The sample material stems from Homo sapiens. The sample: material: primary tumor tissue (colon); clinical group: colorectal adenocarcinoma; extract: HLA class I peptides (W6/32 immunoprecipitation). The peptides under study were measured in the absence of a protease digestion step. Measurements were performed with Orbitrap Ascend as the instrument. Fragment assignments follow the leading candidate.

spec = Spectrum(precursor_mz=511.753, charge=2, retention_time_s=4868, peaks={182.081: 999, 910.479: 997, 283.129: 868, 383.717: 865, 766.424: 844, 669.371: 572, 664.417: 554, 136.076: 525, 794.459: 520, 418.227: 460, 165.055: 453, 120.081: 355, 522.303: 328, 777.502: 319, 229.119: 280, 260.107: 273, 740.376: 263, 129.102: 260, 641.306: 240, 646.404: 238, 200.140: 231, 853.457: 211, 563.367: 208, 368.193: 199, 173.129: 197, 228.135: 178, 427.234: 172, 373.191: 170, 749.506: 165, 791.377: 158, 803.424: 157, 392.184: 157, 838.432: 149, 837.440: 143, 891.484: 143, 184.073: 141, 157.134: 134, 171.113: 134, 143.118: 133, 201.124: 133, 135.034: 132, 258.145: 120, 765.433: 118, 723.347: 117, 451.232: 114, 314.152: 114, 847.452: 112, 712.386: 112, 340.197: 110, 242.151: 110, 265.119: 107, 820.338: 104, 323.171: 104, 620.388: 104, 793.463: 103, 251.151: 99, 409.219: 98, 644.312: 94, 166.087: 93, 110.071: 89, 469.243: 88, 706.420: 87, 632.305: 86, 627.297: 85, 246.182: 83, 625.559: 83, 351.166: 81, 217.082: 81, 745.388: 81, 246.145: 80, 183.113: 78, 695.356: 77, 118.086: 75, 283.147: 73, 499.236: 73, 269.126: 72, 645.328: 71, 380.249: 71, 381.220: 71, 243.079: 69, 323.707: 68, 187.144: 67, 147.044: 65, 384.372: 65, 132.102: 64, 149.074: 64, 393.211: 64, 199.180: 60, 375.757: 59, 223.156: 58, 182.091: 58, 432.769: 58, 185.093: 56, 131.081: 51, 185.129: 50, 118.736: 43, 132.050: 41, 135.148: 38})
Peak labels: 136.076 is Y immonium, 182.081 is y1, 243.079 is b2-NH3, 258.145 is internal GVT, 260.107 is b2, 265.119 is y2-H2O, 269.126 is internal PNG, 283.129 is y2, 368.193 is internal PNGV, 373.191 is b3, 469.243 is internal PNGVT, 632.305 is y6-H2O, 641.306 is b6, 712.386 is a7, 723.347 is b7-NH3, 740.376 is b7, 745.388 is y7-H2O
Call: MQLPNGVTY
Confidence: 0.99
Formula: C45H71N11O14S | Cleavages seen: 5 of 8 | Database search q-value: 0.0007 | Protein match: Mediator of RNA polymerase II transcription subunit 30 (MED30, Q96HR3) | Location: 58-66 | Measured neutral mass: 1021.491 Da | Residues whose order the peaks leave open: M1-Q2, P4-G6